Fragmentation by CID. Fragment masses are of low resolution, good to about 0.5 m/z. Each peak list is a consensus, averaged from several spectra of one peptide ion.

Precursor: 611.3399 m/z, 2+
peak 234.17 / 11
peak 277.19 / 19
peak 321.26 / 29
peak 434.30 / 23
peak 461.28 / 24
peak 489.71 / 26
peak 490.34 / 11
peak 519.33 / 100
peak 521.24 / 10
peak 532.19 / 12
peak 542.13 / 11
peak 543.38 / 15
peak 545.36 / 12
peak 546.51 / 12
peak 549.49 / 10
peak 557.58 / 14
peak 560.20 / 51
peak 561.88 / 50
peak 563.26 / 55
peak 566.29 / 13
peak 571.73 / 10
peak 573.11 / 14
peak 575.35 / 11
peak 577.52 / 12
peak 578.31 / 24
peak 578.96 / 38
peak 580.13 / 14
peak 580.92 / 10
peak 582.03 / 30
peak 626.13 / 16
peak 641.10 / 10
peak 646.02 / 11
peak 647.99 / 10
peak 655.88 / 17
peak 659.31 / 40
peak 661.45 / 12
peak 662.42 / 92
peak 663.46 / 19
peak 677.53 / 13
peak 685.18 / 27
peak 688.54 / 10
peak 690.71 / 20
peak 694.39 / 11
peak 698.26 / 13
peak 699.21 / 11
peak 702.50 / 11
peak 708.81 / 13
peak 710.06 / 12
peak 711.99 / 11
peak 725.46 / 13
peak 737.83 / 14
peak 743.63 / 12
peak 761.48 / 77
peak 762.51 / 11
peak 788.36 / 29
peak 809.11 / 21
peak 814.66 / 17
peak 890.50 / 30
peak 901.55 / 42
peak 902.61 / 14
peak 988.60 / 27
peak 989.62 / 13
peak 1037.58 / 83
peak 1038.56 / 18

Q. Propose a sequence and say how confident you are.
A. AIFEVVELSSK [very strong, 99%]

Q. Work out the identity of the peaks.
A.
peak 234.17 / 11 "y2"
peak 277.19 / 19 "?"
peak 321.26 / 29 "y3"
peak 434.30 / 23 "y4"
peak 461.28 / 24 "b4"
peak 489.71 / 26 "?"
peak 490.34 / 11 "?"
peak 519.33 / 100 "y9^2"
peak 521.24 / 10 "?"
peak 532.19 / 12 "?"
peak 542.13 / 11 "?"
peak 543.38 / 15 "?"
peak 545.36 / 12 "y5-H2O"
peak 546.51 / 12 "?"
peak 549.49 / 10 "?"
peak 557.58 / 14 "?"
peak 560.20 / 51 "b5"
peak 561.88 / 50 "?"
peak 563.26 / 55 "y5"
peak 566.29 / 13 "?"
peak 571.73 / 10 "?"
peak 573.11 / 14 "?"
peak 575.35 / 11 "?"
peak 577.52 / 12 "?"
peak 578.31 / 24 "?"
peak 578.96 / 38 "?"
peak 580.13 / 14 "?"
peak 580.92 / 10 "?"
peak 582.03 / 30 "?"
peak 626.13 / 16 "?"
peak 641.10 / 10 "?"
peak 646.02 / 11 "?"
peak 647.99 / 10 "?"
peak 655.88 / 17 "?"
peak 659.31 / 40 "b6"
peak 661.45 / 12 "?"
peak 662.42 / 92 "y6"
peak 663.46 / 19 "y6 M+1"
peak 677.53 / 13 "?"
peak 685.18 / 27 "?"
peak 688.54 / 10 "?"
peak 690.71 / 20 "?"
peak 694.39 / 11 "?"
peak 698.26 / 13 "?"
peak 699.21 / 11 "?"
peak 702.50 / 11 "?"
peak 708.81 / 13 "?"
peak 710.06 / 12 "?"
peak 711.99 / 11 "?"
peak 725.46 / 13 "?"
peak 737.83 / 14 "?"
peak 743.63 / 12 "?"
peak 761.48 / 77 "y7"
peak 762.51 / 11 "y7 M+1"
peak 788.36 / 29 "b7"
peak 809.11 / 21 "?"
peak 814.66 / 17 "?"
peak 890.50 / 30 "y8"
peak 901.55 / 42 "b8"
peak 902.61 / 14 "b8 M+1"
peak 988.60 / 27 "b9"
peak 989.62 / 13 "b9 M+1"
peak 1037.58 / 83 "y9"
peak 1038.56 / 18 "y9 M+1"

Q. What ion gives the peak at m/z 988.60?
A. At m/z 988.60: b9, corresponding to the first 9 residues (AIFEVVELS), charge 1+.

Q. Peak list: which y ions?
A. y2, y3, y4, y5, y6, y7, y8 and y9.

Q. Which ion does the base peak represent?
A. The peak at m/z 519.33 is y9^2: the last 9 residues (FEVVELSSK), charge 2+.

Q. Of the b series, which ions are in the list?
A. b4, b5, b6, b7, b8 and b9.